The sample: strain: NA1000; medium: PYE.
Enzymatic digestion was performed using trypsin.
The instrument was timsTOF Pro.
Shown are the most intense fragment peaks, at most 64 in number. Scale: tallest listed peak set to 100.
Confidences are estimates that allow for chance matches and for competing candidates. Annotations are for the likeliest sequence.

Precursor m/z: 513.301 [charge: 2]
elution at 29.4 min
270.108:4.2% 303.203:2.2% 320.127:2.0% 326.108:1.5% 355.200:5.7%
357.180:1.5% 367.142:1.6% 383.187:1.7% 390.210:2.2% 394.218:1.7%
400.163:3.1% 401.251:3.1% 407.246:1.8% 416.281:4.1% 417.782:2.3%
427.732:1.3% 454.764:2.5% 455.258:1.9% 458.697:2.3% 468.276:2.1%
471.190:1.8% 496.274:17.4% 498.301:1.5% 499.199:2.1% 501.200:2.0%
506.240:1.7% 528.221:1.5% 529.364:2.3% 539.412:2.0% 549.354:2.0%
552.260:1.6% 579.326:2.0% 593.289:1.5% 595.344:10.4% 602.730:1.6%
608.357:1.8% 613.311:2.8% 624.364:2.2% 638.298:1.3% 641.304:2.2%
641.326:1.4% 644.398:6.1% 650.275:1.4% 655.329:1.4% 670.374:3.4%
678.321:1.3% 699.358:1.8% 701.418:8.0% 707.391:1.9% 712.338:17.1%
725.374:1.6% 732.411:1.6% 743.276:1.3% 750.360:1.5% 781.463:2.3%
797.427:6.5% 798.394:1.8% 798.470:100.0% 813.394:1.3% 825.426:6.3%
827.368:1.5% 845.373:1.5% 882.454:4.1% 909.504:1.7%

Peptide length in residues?
Length: 10 residues.

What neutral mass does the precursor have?
That works out to 1024.587 Da: (m/z − 1.00728) × 2.

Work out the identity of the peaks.
303.203 y3 +VGK; 416.281 y4 +L; 529.364 y5 +I; 644.398 y6 +D; 701.418 y7 +G; 798.470 y8 +P; 909.504 y9-NH3; 454.764 y9-H2O++; 455.258 y9-NH3++; 593.289 b6-NH3; 270.108 int. PGD; 496.274 int. PGDIL; 595.344 int. PGDILV

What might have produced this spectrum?
VQPGDILVGK
Assignment confidence: very strong, 99%

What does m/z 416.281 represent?
The peak at m/z 416.281 is y4: the last 4 residues (LVGK), charge 1+.

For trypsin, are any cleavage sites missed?
The peptide contains none.

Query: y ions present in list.
y3, y4, y5, y6, y7 and y8.

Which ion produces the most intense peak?
m/z 798.470 is due to y8, that is, the last 8 residues (PGDILVGK), charge 1+.